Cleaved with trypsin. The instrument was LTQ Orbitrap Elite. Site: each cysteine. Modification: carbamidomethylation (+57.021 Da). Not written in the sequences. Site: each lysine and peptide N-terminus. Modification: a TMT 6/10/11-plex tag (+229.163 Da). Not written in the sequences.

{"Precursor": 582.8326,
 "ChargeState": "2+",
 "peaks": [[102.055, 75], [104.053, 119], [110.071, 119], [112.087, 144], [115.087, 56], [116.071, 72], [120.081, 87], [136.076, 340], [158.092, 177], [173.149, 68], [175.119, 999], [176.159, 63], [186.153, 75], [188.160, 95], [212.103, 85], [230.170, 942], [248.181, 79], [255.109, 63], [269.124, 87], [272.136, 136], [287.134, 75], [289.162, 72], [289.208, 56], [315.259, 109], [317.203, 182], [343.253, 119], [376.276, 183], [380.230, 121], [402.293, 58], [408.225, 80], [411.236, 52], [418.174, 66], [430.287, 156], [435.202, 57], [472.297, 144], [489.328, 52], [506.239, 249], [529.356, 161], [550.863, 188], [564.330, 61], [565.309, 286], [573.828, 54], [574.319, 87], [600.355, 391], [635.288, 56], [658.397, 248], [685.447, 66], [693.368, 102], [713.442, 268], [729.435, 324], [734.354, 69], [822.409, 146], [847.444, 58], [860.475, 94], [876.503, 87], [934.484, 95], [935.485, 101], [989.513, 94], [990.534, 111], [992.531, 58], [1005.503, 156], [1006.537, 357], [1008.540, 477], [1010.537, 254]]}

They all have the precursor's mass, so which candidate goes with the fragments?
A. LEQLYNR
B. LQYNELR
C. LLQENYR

Answer: A, LEQLYNR.

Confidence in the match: secure, 98%
Labelled peaks: {"102.055": "imm(E)", "112.087": "imm(R-NH3)", "136.076": "imm(Y)", "158.092": "y_1-NH3", "175.119": "y_1", "230.170": "cleaved tag", "272.136": "y_2-NH3", "289.162": "y_2", "315.259": "a_1", "343.253": "b_1", "435.202": "y_3-NH3", "472.297": "b_2", "565.309": "y_4", "573.828": "precursor-H2O++", "574.319": "precursor-NH3++", "600.355": "b_3", "685.447": "a_4", "693.368": "y_5", "713.442": "b_4", "822.409": "y_6", "876.503": "b_5"}